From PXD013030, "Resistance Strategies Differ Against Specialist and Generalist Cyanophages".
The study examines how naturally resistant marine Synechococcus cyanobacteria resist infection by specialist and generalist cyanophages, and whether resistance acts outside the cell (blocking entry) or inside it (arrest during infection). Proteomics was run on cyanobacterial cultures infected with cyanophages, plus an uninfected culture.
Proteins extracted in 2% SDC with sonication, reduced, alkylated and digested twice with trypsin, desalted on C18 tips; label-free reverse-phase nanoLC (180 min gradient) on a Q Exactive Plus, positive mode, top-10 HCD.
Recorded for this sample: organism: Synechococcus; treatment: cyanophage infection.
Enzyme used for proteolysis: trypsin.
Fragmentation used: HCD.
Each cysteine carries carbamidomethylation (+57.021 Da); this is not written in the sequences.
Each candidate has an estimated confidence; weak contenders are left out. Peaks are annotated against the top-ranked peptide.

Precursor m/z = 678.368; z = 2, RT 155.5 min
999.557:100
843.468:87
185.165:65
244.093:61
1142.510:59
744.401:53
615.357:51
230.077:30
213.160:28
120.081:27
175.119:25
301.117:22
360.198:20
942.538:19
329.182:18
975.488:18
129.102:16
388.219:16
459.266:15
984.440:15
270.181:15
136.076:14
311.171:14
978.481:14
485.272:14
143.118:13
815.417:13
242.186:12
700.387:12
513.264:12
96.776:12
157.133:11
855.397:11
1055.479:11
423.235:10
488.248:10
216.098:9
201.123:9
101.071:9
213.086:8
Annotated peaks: y10+ 999.557 | y8+ 843.468 | b3+ 244.093 | y7+ 744.401 | y6+ 615.357 | y1+ 175.119 | y3+ 360.198 | y9+ 942.538 | y4+ 459.266 | int. IGV 270.181 | a6+ 485.272 | b6+ 513.264 | a3+ 216.098 | Imm-Q 101.071
ID: GDAIGVVEGVVGQR
Estimated confidence: 99%
Lower-ranked matches: n/a
Mods: none; Intensity explained: 50%; Residues whose order the peaks leave open: G1-A3, G9-V10, G12-Q13